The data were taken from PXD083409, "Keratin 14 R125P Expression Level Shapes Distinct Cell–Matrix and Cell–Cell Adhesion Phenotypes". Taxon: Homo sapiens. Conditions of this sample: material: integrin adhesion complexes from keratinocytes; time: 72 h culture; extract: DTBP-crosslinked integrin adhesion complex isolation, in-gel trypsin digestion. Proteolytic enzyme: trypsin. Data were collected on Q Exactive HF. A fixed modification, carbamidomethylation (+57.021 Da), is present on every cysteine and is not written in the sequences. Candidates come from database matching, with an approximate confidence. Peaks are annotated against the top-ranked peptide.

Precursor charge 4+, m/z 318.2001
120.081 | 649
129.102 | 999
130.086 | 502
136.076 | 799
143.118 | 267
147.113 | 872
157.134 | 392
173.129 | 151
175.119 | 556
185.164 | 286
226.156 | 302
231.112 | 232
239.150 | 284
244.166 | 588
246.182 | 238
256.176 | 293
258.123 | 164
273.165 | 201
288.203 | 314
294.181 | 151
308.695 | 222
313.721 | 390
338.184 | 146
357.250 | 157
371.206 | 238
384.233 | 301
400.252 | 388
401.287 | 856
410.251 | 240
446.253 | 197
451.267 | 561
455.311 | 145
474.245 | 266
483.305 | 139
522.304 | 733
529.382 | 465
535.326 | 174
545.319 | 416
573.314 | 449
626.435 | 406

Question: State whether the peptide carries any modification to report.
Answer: No reportable modification.

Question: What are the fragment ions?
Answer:
136.076  Y immonium
143.118  a2+
175.119  y1+
288.203  y2+
313.721  y5++
371.206  b7++
400.252  y10+++
401.287  y3+
410.251  int VRPG
474.245  int RPGY
529.382  y4+
626.435  y5+

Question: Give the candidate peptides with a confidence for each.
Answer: AVRPGYPKLIR
Estimated confidence: 99%

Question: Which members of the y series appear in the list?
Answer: y1, y2, y3, y4, y5 and y10.

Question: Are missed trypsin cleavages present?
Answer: The sequence shows 1: after K8.

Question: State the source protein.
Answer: Vitronectin (VTN, P04004), residues 187 to 197.

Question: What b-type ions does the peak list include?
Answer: b7.